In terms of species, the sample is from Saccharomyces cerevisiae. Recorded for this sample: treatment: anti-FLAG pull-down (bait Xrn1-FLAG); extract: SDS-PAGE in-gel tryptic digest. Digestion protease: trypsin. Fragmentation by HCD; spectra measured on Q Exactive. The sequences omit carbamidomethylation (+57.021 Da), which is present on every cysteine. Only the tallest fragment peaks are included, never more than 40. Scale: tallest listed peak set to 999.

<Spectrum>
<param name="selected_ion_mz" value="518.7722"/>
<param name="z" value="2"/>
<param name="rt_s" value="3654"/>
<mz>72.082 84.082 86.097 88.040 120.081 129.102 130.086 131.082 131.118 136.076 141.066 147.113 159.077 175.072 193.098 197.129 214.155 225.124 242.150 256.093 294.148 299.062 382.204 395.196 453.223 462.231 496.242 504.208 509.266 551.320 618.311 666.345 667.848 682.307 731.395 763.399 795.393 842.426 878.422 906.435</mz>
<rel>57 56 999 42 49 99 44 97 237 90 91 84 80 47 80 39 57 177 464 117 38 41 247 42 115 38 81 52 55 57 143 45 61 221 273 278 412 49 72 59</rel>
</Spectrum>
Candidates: {"IQLGETTM(ox)K": "99%"}
PTMs: oxidation on M8 | Monoisotopic mass: 1035.5270 Da | Mass error: +2.7 ppm | Bond coverage: 7 of 8 | Source protein: RNA polymerase-associated protein CTR9 (CTR9, P89105) | Position in protein: 881-889 | Precursor neutral mass: 1035.530 Da
Peak labels:
84.082 → immonium K-NH3
86.097 → immonium L/I
129.102 → y1-H2O
130.086 → y1-NH3
147.113 → y1
214.155 → a2
225.124 → b2-NH3
242.150 → b2
294.148 → y2
395.196 → y3
453.223 → y8-H2O²⁺
462.231 → y8²⁺
496.242 → y4
618.311 → y6-CH4SO
682.307 → y6
731.395 → y7-CH4SO
795.393 → y7